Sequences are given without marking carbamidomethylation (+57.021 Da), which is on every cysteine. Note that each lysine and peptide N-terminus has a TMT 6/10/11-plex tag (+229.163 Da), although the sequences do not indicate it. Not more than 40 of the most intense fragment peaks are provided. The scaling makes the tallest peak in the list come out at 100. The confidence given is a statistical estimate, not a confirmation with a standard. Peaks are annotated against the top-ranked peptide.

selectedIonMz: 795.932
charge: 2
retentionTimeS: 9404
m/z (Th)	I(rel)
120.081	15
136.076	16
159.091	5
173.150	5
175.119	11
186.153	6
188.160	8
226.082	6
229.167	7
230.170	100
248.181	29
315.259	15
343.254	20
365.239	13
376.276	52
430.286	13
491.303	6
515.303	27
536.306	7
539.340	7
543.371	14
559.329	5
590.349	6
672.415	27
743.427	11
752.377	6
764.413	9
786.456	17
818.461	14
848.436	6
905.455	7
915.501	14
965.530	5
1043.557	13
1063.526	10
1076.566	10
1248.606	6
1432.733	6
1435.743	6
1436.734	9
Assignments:
ion	m/z
y1+	376.276
y2+	539.340
y4+	743.427
y7+	1076.566
y9+	1248.606
b1+	343.254
b3+	515.303
b6+	848.436
b7+	905.455
a1+	315.259
imm. F	120.081
imm. Y	136.076
cleaved tag	230.170
Proposed peptide: LGDGFEGFYK
Chance of being right: 99%
Modified residues: only the fixed ones; Elemental formula: C70[13C]8H113N13[15N]2O20; Explained intensity: 51%; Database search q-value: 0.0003

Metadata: Material from Homo sapiens was analysed. Sample details: material: lung tissue; clinical group: never-smoker lung adenocarcinoma without EGFR or ALK alteration; extract: tryptic peptides, high-pH reversed-phase fraction, global proteome; fraction: 5. Digested with trypsin. Spectra were acquired by HCD fragmentation; the instrument was Q Exactive.